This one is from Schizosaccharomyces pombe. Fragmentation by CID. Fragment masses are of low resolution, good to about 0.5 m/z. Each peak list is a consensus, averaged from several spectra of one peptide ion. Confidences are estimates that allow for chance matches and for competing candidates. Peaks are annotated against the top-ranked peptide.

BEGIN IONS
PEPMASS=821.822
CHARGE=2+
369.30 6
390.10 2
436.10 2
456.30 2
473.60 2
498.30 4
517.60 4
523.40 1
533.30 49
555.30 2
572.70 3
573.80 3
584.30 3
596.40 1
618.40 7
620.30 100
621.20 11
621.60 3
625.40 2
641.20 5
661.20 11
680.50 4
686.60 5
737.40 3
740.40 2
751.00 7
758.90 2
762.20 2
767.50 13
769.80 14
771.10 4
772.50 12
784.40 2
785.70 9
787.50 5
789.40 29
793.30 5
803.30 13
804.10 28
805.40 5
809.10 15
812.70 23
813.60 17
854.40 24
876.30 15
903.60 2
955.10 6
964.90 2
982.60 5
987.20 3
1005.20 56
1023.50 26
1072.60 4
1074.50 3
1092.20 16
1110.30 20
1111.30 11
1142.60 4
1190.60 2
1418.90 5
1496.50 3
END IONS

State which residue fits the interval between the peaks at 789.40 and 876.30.
Observed difference: 86.90. Matching residue: serine (S). Residue mass: 87.03.

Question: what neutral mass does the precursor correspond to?
The value is 1641.629 Da, the product of (m/z − 1.00728) and 2.

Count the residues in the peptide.
Peptide length = 13 residues.

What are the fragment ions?
y4 533.30
y5 620.30
y6 767.50
y7 854.40
y8 982.60
y9 1142.60
b5 661.20
b6 789.40
b7 876.30
b8 1023.50
b9 1110.30
b8-H2O 1005.20
prec-H2O^2 812.70
y5+i 621.20
b9+i 1111.30

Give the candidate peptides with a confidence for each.
Q(-17.03)C(+57.02)DNC(+57.02)QSFSPNFR
Estimated probability: 0.99

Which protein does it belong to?
DNA-directed RNA polymerase I subunit rpa1 (rpa1, P15398), residues 227 to 239.

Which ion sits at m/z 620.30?
The peak at m/z 620.30 is assigned to y5, which represents the last 5 residues (SPNFR), charge 1+.

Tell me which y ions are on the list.
y4, y5, y6, y7, y8 and y9.